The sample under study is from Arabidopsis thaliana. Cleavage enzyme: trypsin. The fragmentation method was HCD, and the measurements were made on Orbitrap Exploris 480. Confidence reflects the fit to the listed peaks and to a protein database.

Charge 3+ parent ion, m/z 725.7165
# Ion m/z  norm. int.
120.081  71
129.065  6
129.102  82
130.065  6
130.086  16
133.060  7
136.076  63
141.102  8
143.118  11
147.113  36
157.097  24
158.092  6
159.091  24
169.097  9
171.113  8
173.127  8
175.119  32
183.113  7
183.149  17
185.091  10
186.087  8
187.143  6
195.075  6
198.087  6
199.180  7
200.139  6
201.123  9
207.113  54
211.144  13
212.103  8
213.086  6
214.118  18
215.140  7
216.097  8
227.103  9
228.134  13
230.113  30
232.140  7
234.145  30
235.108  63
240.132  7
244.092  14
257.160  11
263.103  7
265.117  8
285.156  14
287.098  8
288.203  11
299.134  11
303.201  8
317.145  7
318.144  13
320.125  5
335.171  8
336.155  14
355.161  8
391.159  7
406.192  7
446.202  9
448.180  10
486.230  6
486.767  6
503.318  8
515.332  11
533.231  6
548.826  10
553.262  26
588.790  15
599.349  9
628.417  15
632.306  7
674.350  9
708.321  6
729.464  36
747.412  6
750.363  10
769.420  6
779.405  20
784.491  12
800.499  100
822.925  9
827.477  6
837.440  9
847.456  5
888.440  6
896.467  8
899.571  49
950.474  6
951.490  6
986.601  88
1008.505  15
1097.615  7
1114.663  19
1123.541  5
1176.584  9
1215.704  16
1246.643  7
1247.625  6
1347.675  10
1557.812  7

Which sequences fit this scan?
GVGAVFSPITGEM(ox)EPIEIGKK (near certain, 99%)

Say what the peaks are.
147.11 -> y1 +K; 784.49 -> y7; 1246.64 -> y11; 1347.68 -> y12 +T; 674.35 -> y12^2+; 1557.81 -> y14 +PI; 779.41 -> y14^2+; 822.93 -> y15^2+ +S; 896.47 -> y16^2+ +F; 157.10 -> b2 +GV; 214.12 -> b3 +G; 285.16 -> b4 +A; 130.09 -> y1-17; 747.41 -> y14-64^2+; 129.10 -> a2; 257.16 -> a4; 228.13 -> internal VGA; 120.08 -> imm F
Probably mixed in: AYTQSVATLNLLR [z=2] - 175.12 -> y1; 235.11 -> b2; 288.20 -> y2; 336.16 -> b3; 515.33 -> y4; 628.42 -> y5; 729.46 -> y6; 800.50 -> y7; 899.57 -> y8; 986.60 -> y9; 1215.70 -> y11